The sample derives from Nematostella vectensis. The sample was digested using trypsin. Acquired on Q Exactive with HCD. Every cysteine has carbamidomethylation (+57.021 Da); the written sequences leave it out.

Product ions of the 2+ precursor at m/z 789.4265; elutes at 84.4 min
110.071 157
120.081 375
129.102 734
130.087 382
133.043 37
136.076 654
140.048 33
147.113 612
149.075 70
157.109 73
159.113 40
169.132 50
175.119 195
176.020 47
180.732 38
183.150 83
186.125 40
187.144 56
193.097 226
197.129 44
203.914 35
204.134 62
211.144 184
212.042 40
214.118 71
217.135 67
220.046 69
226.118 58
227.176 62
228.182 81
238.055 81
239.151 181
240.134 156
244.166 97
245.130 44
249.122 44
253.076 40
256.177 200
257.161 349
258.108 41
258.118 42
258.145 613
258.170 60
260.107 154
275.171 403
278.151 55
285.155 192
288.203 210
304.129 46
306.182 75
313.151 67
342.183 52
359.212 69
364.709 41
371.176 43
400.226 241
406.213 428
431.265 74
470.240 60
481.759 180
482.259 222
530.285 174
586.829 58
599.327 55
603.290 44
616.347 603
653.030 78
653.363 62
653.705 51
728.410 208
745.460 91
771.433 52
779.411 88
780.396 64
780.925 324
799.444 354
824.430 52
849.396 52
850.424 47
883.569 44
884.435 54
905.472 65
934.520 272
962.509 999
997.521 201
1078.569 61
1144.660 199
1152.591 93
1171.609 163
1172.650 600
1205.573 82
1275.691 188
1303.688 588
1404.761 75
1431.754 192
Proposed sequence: RVPFVEAYPLMQK (confidence 0.99)
Chemical formula: C74H116N18O18S
Precursor mass error: -3.2 ppm
Share of listed intensity explained: 71%
Bonds covered: 9 of 12
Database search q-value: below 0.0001
Protein: Sulfotransferase domain-containing protein (NEMVEDRAFT_v1g106239, A7S681)
Position in protein: 53-65
Neutral mass: 1576.838 Da
Order taken from the database: R1-V2, P3-F4, V5-E6
Peak assignments: b8 = 962.51, y1-18 = 129.10, immonium Y = 136.08, y2-17 = 258.15, y1 = 147.11, y5 = 616.35, b10 = 1172.65, b11 = 1303.69, y3 = 406.21, y2 = 275.17, y1-17 = 130.09, immonium F = 120.08, b7 = 799.44, y2-18 = 257.16, precursor-17^2+ = 780.93, a8 = 934.52, b7^2+ = 400.23, b6 = 728.41, b2 = 256.18, a10 = 1144.66, b12 = 1431.75, a11 = 1275.69, PL internal = 211.14, b2-17 = 239.15, b8^2+ = 481.76, b9^2+ = 530.29, MQ internal = 260.11, y6 = 779.41, PL-28 internal = 183.15, a2 = 228.18, PF-28 internal = 217.14, y9 = 1078.57, b10^2+ = 586.83, y5-17 = 599.33, PLM internal = 342.18, VP-28 internal = 169.13, VP internal = 197.13, PF internal = 245.13, b6^2+ = 364.71